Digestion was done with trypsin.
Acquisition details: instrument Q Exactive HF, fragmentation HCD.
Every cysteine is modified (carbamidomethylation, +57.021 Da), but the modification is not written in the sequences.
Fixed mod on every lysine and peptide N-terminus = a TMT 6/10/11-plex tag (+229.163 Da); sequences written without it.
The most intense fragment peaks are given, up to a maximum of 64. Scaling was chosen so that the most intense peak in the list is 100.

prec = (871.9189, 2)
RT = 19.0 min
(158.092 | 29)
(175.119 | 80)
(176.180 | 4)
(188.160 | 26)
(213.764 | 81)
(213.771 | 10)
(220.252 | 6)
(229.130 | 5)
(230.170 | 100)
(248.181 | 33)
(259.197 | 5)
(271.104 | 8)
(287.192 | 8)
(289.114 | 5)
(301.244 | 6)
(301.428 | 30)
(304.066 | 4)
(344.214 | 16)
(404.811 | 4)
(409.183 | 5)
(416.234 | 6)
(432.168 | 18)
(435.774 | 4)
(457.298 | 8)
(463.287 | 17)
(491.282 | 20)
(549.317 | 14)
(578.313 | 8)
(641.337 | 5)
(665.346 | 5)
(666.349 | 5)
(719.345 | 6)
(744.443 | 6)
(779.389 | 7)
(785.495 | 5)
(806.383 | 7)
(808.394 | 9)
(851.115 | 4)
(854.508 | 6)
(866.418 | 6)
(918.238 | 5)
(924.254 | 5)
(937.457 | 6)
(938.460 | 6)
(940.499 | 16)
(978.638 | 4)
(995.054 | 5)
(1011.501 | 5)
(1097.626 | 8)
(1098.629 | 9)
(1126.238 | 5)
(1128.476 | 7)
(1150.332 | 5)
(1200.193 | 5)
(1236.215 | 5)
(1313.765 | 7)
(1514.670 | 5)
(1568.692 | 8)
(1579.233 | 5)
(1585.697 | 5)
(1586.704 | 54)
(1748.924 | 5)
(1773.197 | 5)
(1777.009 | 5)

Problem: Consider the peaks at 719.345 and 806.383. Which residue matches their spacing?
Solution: With a residue mass of 87.032, serine (S) matches the gap of 87.038.

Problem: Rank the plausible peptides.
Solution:
1. GGFSSNSASGGSGSQAR: 0.99

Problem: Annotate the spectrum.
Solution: 158.092 = y1-NH3 | 175.119 = y1 | 229.130 = y2-NH3 | 230.170 = whole tag | 259.197 = a1 | 271.104 = internal SSN-H2O | 287.192 = b1 | 289.114 = internal SSN | 344.214 = b2 | 463.287 = a3 | 491.282 = b3 | 578.313 = b4 | 665.346 = b5 | 719.345 = y8 | 779.389 = b6 | 806.383 = y9 | 866.418 = b7 | 937.457 = b8 | 938.460 = b8 isotope

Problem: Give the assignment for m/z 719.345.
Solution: The ion at m/z 719.345 is y8, corresponding to the last 8 residues (GGSGSQAR), charge 1+.

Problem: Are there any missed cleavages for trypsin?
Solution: There are none.

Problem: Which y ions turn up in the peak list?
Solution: y1, y8 and y9.

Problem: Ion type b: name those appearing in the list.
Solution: b1, b2, b3, b4, b5, b6, b7 and b8.